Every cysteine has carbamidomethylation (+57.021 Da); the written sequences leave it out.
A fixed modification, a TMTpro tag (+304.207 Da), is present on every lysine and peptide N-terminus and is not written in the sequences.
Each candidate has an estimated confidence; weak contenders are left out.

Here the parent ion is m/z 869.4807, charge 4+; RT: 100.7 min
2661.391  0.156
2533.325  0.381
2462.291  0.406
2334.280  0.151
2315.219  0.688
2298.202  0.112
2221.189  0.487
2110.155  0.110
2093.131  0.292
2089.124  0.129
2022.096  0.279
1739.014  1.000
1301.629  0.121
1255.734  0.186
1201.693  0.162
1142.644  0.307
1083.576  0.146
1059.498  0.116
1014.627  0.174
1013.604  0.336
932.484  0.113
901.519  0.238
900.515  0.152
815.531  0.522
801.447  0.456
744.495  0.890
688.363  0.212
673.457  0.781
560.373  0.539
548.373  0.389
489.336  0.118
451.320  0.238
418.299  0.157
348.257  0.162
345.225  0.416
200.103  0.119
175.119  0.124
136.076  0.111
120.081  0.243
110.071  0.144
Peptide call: LAALAAQAFPERPHENAQLELVLEVDGLR, near certain, 99%
Modified residues: only the fixed ones; Chemical formula: C149[13C]7H253N41[15N]2O46; Mass error: -0.5 ppm; Matched intensity: 50%; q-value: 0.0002; Protein: Tripartite motif-containing protein 3 (Trim3, O70277); Measured neutral mass: 3473.894 Da
Fragment matches: 110.071 [imm H], 120.081 [imm F], 175.119 [y1], 200.103 [internal-AQ], 345.225 [y3], 418.299 [b1], 489.336 [b2], 560.373 [b3], 673.457 [b4], 688.363 [y6], 744.495 [b5], 801.447 [y7], 815.531 [b6], 900.515 [y8], 1013.604 [y9], 1014.627 [b8], 1142.644 [y10], 1255.734 [y11]

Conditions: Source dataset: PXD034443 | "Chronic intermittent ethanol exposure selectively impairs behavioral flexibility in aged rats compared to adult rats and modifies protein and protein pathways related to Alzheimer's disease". Source species: Rattus norvegicus. Sample conditions: material: hippocampus; time: young adult (8 weeks old at start); tmt mix: ethanol gavage and water gavage rats; fraction: 6. Digestion: trypsin. The spectra were recorded on Q Exactive HF.